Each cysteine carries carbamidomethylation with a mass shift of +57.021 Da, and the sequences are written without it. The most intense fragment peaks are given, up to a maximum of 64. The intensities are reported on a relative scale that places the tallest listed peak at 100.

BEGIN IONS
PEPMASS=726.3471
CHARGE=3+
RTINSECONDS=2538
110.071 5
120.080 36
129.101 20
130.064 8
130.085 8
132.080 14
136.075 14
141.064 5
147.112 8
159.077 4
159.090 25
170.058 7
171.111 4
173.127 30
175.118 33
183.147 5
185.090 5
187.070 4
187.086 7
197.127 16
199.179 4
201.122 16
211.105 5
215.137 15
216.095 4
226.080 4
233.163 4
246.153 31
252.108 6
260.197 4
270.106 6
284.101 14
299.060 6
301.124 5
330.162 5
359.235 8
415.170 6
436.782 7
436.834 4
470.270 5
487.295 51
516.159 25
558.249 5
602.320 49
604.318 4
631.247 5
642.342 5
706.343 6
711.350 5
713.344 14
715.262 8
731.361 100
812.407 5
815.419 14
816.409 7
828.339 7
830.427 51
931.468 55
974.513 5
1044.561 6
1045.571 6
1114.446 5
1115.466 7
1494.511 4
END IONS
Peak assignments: internal-GT-H2O 141.06, internal-GT 159.08, Imm-W 159.09, internal-LG 171.11, internal-TV-CO 173.13, y1 175.12, internal-TL-H2O 197.13, internal-TV 201.12, internal-TL 215.14, internal-NT 216.10, y2 246.15, b2-NH3 284.10, b2 301.12, internal-TVE 330.16, y3 359.24, y4-NH3 470.27, y4 487.30, y5 602.32, b5 631.25, y6-H2O 713.34, b6-NH3 715.26, y6 731.36, y7-H2O 812.41, b7-NH3 828.34, y7 830.43, y8 931.47, y9 1044.56, y9 isotope 1045.57, b10-NH3 1115.47
Rank 1: WNTDNTLGTEITVEDQLAR with an M+1 precursor
Confidence: weak, 55%
Competing matches: WNTDN(deam)TLGTEITVEDQLAR, very weak, 35%
From protein: Non-selective voltage-gated ion channel VDAC1 (VDAC1, P21796)

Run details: Sample: Homo sapiens. The digest was prepared with trypsin. Note that fragmentation was by HCD.